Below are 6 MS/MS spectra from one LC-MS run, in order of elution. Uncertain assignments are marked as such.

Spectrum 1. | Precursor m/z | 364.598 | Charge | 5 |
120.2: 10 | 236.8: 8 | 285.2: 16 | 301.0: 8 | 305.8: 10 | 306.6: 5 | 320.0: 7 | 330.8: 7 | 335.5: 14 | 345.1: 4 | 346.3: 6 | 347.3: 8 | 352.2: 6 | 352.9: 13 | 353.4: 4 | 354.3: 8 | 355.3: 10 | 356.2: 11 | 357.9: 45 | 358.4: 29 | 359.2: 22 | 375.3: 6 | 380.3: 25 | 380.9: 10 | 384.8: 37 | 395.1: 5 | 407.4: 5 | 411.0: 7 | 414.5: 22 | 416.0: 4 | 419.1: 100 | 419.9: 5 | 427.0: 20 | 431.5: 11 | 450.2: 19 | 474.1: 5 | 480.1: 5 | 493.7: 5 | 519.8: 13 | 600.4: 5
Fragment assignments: none made
Top hit: not identified

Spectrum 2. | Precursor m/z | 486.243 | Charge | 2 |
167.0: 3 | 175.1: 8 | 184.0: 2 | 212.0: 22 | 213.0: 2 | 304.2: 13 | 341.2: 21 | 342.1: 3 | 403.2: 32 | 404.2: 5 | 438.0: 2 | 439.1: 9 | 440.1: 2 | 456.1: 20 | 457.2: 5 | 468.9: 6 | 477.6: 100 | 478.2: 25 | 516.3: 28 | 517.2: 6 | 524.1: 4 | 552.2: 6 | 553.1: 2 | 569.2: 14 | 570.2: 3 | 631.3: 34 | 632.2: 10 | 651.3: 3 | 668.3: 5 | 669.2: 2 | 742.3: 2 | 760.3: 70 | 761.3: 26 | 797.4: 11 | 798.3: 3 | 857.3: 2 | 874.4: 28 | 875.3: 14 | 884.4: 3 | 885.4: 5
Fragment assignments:
175.1 → y1
403.2 → y3
569.2 → b5
797.4 → b7
212.0 → b2-H2O
552.2 → b5-NH3
477.6 → prec-H2O++
478.2 → prec-NH3++
404.2 → y3 isotope
553.1 → b5-NH3 isotope
570.2 → b5 isotope
798.3 → b7 isotope
Top hit: DNIPEDLR
Match confidence: low, 55%
Close rivals: IPDEINDR (very low, 15%)

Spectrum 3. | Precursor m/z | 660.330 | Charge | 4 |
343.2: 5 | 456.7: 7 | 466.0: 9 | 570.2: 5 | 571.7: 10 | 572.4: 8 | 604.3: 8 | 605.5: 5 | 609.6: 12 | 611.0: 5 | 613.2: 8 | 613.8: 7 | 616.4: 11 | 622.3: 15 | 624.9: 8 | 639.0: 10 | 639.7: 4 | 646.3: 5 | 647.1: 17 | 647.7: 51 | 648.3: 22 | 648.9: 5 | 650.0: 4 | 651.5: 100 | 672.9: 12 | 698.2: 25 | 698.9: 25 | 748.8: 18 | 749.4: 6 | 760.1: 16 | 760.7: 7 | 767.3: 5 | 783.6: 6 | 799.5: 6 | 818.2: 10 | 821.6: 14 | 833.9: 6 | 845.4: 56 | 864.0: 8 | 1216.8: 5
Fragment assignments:
698.2 → y11++
466.0 → y11+++
748.8 → y12++
799.5 → y13++
571.7 → b10++
622.3 → b11++
760.1 → b13++
613.2 → b11-H2O++
Top hit: QEQEASPDRTTLYSLMM(+15.99)KPIQR
Match confidence: low, 55%
Close rivals: QEQEASPDRTTLYSLM(+15.99)MKPIQR (very low, 35%)

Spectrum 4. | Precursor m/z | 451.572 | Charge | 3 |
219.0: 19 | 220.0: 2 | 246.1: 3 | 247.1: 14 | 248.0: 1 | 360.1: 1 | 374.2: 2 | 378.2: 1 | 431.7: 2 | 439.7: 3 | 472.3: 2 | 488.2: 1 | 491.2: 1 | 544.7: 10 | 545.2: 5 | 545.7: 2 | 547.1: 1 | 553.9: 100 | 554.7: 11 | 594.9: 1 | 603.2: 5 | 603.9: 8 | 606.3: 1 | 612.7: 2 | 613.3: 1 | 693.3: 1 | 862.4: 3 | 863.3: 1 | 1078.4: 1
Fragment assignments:
378.2 → y3
491.2 → y4
246.1 → y4++
606.3 → y5
693.3 → y6
553.9 → y9++
603.2 → y10++
247.1 → b2
862.4 → b7
544.7 → y9-H2O++
219.0 → a2
863.3 → b7 isotope
Top hit: FVYHLSDLCKK
Match confidence: high, 99%

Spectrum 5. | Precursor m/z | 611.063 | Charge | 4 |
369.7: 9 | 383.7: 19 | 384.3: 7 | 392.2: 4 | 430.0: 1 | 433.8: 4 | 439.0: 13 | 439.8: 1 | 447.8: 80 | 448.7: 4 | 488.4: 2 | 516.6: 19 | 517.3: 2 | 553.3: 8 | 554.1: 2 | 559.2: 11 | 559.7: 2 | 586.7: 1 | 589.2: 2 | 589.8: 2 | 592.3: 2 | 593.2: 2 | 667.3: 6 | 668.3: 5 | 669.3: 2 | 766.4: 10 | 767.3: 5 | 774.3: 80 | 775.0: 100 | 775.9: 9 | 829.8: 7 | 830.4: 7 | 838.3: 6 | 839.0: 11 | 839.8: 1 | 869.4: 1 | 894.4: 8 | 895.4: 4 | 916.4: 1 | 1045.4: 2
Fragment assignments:
774.3 → y14++
516.6 → y14+++
838.3 → y15++
559.2 → y15+++
667.3 → b7
766.4 → b8
383.7 → b8++
894.4 → b9
447.8 → b9++
553.3 → b11++ or y15-H2O+++
767.3 → b8 isotope
895.4 → b9 isotope
Top hit: TPKSPVGVQPILNEHTFCAGMSK
Match confidence: low, 60%

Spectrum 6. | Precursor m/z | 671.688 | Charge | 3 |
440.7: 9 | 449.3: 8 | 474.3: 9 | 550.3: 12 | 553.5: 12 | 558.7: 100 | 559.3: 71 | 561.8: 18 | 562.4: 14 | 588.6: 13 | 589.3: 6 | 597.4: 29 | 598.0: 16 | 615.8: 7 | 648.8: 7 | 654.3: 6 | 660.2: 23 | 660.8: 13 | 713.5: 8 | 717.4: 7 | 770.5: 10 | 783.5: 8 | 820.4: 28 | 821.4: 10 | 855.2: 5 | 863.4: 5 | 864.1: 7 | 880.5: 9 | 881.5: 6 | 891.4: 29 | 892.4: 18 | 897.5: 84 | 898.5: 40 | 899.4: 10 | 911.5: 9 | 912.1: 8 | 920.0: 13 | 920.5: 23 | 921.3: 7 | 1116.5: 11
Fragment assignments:
474.3 → y3
717.4 → y5
820.4 → y6
891.4 → y7
1116.5 → y9
558.7 → y9++
615.8 → y10++
783.5 → b7
897.5 → b8
449.3 → b8++
561.8 → b10++
597.4 → b11++
648.8 → b12++
713.5 → b13++
770.5 → b14++
863.4 → b15++
920.0 → b16++
880.5 → b8-NH3
440.7 → b8-NH3++ or b8-H2O++
821.4 → y6 isotope
881.5 → b8-NH3 isotope
892.4 → y7 isotope
898.5 → b8 isotope
Top hit: FVRLPVANPQACENWLR
Match confidence: high, 99%

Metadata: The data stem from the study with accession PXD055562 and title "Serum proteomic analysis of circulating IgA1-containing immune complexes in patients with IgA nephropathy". Sample: Homo sapiens. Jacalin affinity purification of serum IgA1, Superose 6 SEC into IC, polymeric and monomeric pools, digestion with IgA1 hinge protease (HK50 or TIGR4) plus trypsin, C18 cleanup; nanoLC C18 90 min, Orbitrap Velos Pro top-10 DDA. The sample: material: blood serum; extract: polymeric IgA1 fraction. Digestion: trypsin. The data come from LTQ Orbitrap Velos. Fragment masses are of low resolution, good to about 0.5 m/z.